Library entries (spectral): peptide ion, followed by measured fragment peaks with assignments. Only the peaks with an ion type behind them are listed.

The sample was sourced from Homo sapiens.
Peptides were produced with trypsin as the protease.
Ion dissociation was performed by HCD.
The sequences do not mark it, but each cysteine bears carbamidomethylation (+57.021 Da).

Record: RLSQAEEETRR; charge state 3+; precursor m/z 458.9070
112.087/32 immonium R-NH3
157.109/17 y(1)-H2O
158.092/7 y(1)-NH3
175.119/100 y(1)
201.087/7 internal AE
216.098/7 internal SQ
216.638/43 y(3)(2+)
253.166/7 b(2)-NH3
270.193/11 b(2)
281.159/21 y(4)(2+)
314.194/9 y(2)-NH3
339.212/8 b(3)-H2O
345.680/32 y(5)(2+)
357.224/23 b(3)
415.242/36 y(3)-NH3
432.267/13 y(3)
457.288/12 a(4)
468.257/13 b(4)-NH3
485.283/87 b(4)
528.326/29 a(5)
539.294/27 b(5)-NH3
544.284/43 y(4)-NH3
553.267/15 y(9)(2+)
556.320/76 b(5)
561.310/13 y(4)
600.802/9 b(10)(2+)
601.304/10 b(10)(2+) isotope
609.807/32 y(10)(2+)
657.369/27 a(6)
668.338/18 b(6)-NH3
673.326/51 y(5)-NH3
685.362/83 b(6)
690.355/14 y(5)
786.410/18 a(7)
797.378/8 b(7)-NH3
802.370/22 y(6)-NH3
814.405/37 b(7)
819.394/7 y(6)
873.404/13 y(7)-NH3
915.452/18 a(8)
926.423/7 b(8)-NH3
943.447/38 b(8)
Match probability: 0.99

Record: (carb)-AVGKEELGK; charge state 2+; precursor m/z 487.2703
115.051/17 b(1)
129.102/41 y(1)-H2O
130.086/12 y(1)-NH3
143.118/34 internal LG-CO
147.113/20 y(1)
171.113/13 internal LG
186.124/33 a(2)
204.134/32 y(2)
214.119/13 b(2)
259.093/3 internal EE
271.140/4 b(3)
285.194/3 internal VGK
297.156/3 internal GKE-H2O
315.166/3 internal GKE
317.219/17 y(3)
372.180/2 internal EEL
380.714/3 y(7)(2+)
428.250/5 y(4)-H2O
430.249/3 y(8)(2+)
444.210/5 internal GKEE
446.261/8 y(4)
478.753/2 parent-NH3(2+)
557.294/17 y(5)-H2O
575.304/23 y(5)
640.293/3 b(6)-NH3
657.317/5 b(6)
703.398/13 y(6)
742.409/8 y(7)-H2O
760.420/100 y(7)
859.489/15 y(8)
Match probability: 0.99

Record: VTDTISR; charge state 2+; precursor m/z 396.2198
158.094/1 y(1)-NH3
173.130/37 a(2)
175.120/8 y(1)
183.114/3 b(2)-H2O
189.089/2 internal TD-CO
199.073/1 internal TD-H2O
201.125/18 b(2)
217.084/6 internal TD
245.126/6 y(2)-NH3
262.153/7 y(2)
298.142/2 b(3)-H2O
300.122/2 internal TDT-H2O
316.156/2 b(3)
318.132/2 internal TDT
337.679/4 y(6)-H2O(2+)
358.212/1 y(3)-NH3
375.238/9 y(3)
387.214/1 parent-H2O(2+)
417.200/2 b(4)
458.275/2 y(4)-H2O
476.286/44 y(4)
573.305/9 y(5)-H2O
591.314/100 y(5)
674.352/8 y(6)-H2O
692.362/76 y(6)
Match probability: 0.99

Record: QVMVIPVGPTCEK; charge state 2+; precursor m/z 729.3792
129.102/2 y(1)-H2O
147.113/2 y(1)
169.133/2 internal PV-CO
197.128/1 internal PV
200.140/24 a(2)
203.121/4 internal VM-CO
210.124/9 b(2)-H2O
211.107/2 b(2)-NH3
228.134/20 b(2)
231.116/6 internal VM
258.144/1 y(2)-H2O
330.184/3 internal VMV
341.164/10 b(3)-H2O
342.147/15 b(3)-NH3
344.199/1 internal MVI
359.175/19 b(3)
430.247/3 a(4)
436.186/4 y(3)
440.233/15 b(4)-H2O
441.217/15 b(4)-NH3
443.268/1 internal VMVI
452.252/1 internal PVGPT
458.243/15 b(4)
543.331/2 a(5)
553.318/8 b(5)-H2O
571.332/2 b(5)
634.286/8 y(5)
673.293/2 y(6)-H2O
691.308/27 y(6)
790.374/5 y(7)
869.420/3 y(8)-H2O
887.429/100 y(8)
1000.514/22 y(9)
1099.584/7 y(10)
1230.622/14 y(11)
Match probability: 0.99

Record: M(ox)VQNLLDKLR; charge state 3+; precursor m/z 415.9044
101.071/20 immonium Q
158.092/10 y(1)-NH3
175.119/82 y(1)
183.113/15 b(2)-CH4SO
200.139/39 y(3)-NH3(2+)
219.116/29 a(2)
288.202/34 y(2)
311.171/27 b(3)-CH4SO
322.707/10 y(5)(2+)
425.213/41 b(4)-CH4SO
491.300/13 y(8)-H2O(2+)
491.791/14 y(8)-NH3(2+)
514.301/13 y(4)-NH3
531.325/100 y(4)
538.298/18 b(5)-CH4SO
644.408/39 y(5)
757.494/13 y(6)
871.532/11 y(7)
Match probability: 0.99